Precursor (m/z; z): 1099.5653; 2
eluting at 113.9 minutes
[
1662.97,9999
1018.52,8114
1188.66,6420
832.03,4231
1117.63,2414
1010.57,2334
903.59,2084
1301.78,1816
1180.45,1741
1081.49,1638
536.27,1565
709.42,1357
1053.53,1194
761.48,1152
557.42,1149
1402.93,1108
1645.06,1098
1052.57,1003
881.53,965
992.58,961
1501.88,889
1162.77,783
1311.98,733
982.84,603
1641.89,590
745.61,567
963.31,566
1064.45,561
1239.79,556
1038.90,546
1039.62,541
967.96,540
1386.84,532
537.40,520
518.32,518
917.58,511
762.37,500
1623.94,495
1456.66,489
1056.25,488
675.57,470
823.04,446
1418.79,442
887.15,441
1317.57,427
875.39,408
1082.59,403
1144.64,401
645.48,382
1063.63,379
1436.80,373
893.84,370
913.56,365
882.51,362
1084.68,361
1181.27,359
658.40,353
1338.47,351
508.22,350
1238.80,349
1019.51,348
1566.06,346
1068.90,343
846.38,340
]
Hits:
#1 ADSYVPYTIAVN(deam)GTSTPILSK, 0.99
Modified residues: deamidation on N12 | Chemical formula: C99H156N22O34 | Share of listed intensity explained: 71% | Cleavages seen: 11 of 20 | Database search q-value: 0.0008 | From protein: 65 kDa membrane protein (NWMN_1872, A6QIG2) | Position in protein: 477-497 | Taxon: Staphylococcus aureus | Precursor neutral mass: 2197.116 Da
Peak labels: 508.22 a5 | 518.32 b5-H2O | 536.27 b5 | 537.40 b5 isotope | 557.42 y5 | 658.40 y6 | 745.61 y7 | 832.03 y16^2 | 881.53 y17^2 | 903.59 y9 | 992.58 b9-H2O | 1010.57 b9 | 1018.52 y10 | 1019.51 y10 isotope | 1053.53 a10 | 1063.63 b10-H2O | 1081.49 b10 | 1082.59 b10 isotope | 1117.63 y11 | 1162.77 b11-H2O | 1188.66 y12 | 1301.78 y13 | 1402.93 y14 | 1436.80 b14-NH3 | 1623.94 b16-H2O | 1641.89 b16 | 1662.97 y16

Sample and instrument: Taxon: Staphylococcus aureus subsp. aureus str. Newman. The protein sample was treated with trypsin for digestion. The method of fragmentation was CID. Fragment m/z values are accurate only to about 0.5.